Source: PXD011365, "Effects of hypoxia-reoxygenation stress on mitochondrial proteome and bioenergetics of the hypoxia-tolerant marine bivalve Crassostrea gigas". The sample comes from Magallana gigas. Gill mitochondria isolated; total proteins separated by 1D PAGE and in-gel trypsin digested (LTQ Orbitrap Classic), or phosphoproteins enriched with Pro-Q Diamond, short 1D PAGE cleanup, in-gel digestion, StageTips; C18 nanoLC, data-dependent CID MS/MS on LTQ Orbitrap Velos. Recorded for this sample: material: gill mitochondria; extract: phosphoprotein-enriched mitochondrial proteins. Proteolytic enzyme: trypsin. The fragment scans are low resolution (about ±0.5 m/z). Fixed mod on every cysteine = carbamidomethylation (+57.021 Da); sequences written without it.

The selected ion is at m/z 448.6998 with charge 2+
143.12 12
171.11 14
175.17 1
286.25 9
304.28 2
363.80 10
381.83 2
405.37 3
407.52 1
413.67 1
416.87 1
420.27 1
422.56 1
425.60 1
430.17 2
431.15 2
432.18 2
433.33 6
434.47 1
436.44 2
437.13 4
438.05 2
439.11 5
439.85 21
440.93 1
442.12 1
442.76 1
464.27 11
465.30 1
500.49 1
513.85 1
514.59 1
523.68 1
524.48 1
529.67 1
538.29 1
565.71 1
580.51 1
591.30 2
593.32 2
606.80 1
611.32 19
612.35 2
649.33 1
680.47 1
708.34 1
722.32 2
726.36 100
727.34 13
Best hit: GIDFCER, very high, 99%
Calculated monoisotopic mass: 895.3858 Da | Bonds covered: 4 of 6 | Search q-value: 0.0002 | Neutral mass: 895.385 Da | Order not shown by the fragments: G1-I2, E6-R7
Explained peaks: 143.12: a2 | 171.11: b2 | 286.25: b3 | 304.28: y2 | 363.80: y5^2 | 405.37: a4 | 433.33: b4 | 434.47: b4 iso1 | 439.85: p-18^2 | 464.27: y3 | 465.30: y3 iso1 | 611.32: y4 | 612.35: y4 iso1 | 726.36: y5 | 727.34: y5 iso1